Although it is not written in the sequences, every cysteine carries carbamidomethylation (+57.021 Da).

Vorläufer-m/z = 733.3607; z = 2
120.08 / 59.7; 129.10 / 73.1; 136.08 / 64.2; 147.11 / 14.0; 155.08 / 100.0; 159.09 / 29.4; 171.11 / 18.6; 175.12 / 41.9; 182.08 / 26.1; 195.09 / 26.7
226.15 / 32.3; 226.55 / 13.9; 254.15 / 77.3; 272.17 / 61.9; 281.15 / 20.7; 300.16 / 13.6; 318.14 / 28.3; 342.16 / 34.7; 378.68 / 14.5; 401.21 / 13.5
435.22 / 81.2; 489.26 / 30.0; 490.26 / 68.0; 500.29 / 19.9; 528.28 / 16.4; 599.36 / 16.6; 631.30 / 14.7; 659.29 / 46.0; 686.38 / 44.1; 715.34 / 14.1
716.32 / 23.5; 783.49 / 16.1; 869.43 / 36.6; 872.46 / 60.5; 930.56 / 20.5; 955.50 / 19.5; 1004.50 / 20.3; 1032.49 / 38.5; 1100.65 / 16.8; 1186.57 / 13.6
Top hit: IGEFM(+15.99)WSVVEPR
Certainty: 0.99
Modified residues: oxidation on M5
Formula: C67H100N16O19S
Mass error: -0.2 ppm
Explained intensity: 28%
Cleavages seen: 8 of 11
Source protein: Beta-galactosidase (Ferpe_0848, H9UBS1)
Position in protein: 35-46
Stretches of unproven order: I1-G2, F4-M5, S7-V8
Annotation:
120.08 → imm F
159.09 → imm W
171.11 → b_2
175.12 → y_1
272.17 → y_2
300.16 → b_3
401.21 → y_3
500.29 → y_4
686.38 → y_6
872.46 → y_7
955.50 → y_8-CH4SO

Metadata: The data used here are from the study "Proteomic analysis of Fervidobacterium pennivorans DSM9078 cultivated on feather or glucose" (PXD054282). Sample from Fervidobacterium pennivorans DSM 9078. Recorded for this sample: strain: DSM 9078; genome: CP003260. Digest: trypsin. MS instrument: Orbitrap Exploris 480.